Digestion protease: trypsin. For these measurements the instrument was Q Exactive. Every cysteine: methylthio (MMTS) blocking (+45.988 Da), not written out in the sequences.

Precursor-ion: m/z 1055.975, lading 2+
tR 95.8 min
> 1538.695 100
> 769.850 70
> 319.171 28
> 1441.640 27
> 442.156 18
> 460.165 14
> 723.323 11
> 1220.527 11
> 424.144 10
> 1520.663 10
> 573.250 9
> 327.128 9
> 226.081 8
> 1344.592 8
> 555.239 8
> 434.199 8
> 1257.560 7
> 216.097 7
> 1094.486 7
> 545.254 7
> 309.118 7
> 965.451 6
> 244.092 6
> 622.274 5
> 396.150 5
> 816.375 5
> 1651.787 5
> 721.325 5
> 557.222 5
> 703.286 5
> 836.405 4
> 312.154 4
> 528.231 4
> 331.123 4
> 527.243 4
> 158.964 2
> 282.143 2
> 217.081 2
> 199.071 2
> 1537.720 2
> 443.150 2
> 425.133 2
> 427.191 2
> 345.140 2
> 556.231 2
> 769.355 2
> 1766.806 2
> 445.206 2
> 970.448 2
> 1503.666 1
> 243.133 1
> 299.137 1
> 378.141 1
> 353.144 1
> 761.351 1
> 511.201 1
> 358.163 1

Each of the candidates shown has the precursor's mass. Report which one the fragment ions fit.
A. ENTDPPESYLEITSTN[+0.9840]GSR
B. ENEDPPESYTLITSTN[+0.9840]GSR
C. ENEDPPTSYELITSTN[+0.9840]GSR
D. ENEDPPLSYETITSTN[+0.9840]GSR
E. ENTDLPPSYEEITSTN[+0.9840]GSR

E, ENTDLPPSYEEITSTN[+0.9840]GSR. b and y ions matched: 12 for A, 6 for B, 6 for C, 6 for D and 19 for E.

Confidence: 0.99
Assignments: 199.07 = int. TD-H2O; 216.10 = a2; 217.08 = int. TD; 226.08 = b2-H2O; 243.13 = int. EI; 244.09 = b2; 282.14 = int. PPS; 319.17 = y3; 327.13 = b3-H2O; 331.12 = int. NTD; 345.14 = b3; 434.20 = y4; 442.16 = b4-H2O; 445.21 = int. PPSY; 460.17 = b4; 545.25 = a5; 555.24 = b5-H2O; 573.25 = b5; 622.27 = y6; 721.33 = y13++; 723.32 = y7; 769.85 = y14++; 836.41 = y8; 965.45 = y9; 1094.49 = y10; 1257.56 = y11; 1344.59 = y12; 1441.64 = y13; 1538.70 = y14; 1651.79 = y15; 1766.81 = y16